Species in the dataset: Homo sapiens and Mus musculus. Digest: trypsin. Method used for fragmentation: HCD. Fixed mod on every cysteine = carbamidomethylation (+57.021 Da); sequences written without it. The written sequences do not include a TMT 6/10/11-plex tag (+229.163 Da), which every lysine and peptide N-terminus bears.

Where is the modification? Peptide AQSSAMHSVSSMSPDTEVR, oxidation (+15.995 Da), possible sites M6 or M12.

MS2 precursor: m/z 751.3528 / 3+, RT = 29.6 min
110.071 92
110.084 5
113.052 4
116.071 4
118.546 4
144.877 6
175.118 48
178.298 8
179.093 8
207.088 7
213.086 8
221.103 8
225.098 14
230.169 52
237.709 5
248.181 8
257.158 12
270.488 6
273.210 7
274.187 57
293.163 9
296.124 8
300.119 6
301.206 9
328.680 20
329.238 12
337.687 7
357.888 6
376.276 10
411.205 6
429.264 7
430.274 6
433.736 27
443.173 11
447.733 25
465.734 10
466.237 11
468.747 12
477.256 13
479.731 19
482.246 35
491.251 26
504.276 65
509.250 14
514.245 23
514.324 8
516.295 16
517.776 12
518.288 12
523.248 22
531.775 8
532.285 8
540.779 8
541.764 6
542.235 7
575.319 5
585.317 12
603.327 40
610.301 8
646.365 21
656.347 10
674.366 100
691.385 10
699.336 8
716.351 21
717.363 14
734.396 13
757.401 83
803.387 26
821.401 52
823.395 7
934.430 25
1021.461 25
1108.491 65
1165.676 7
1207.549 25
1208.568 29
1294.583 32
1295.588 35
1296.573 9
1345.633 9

Putting the modification on M6 matches b6 at 821.401, y10 at 1108.491 and y12 at 1294.583; putting it on M12 does not. The peptide is AQSSAM[+15.9949]HSVSSMSPDTEVR; the site is M6.

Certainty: confident, 99%
Ion assignments: 110.071 -> imm H, 175.118 -> y1, 207.088 -> internal-HS-H2O, 213.086 -> internal-PD, 225.098 -> internal-HS, 230.169 -> whole tag, 257.158 -> y2-NH3, 273.210 -> a1, 274.187 -> y2, 300.119 -> internal-SPD, 301.206 -> b1, 429.264 -> b2, 443.173 -> internal-PDTE, 479.731 -> b7²⁺, 504.276 -> y4, 514.245 -> b8-H2O²⁺, 516.295 -> b3, 523.248 -> b8²⁺, 585.317 -> b4-H2O, 603.327 -> b4, 646.365 -> a5, 656.347 -> b5-H2O, 674.366 -> b5, 699.336 -> y6-NH3, 716.351 -> y6, 757.401 -> b6-CH4SO, 803.387 -> y7, 821.401 -> b6, 934.430 -> y8, 1021.461 -> y9, 1108.491 -> y10, 1207.549 -> y11, 1294.583 -> y12, 1295.588 -> y12 isotope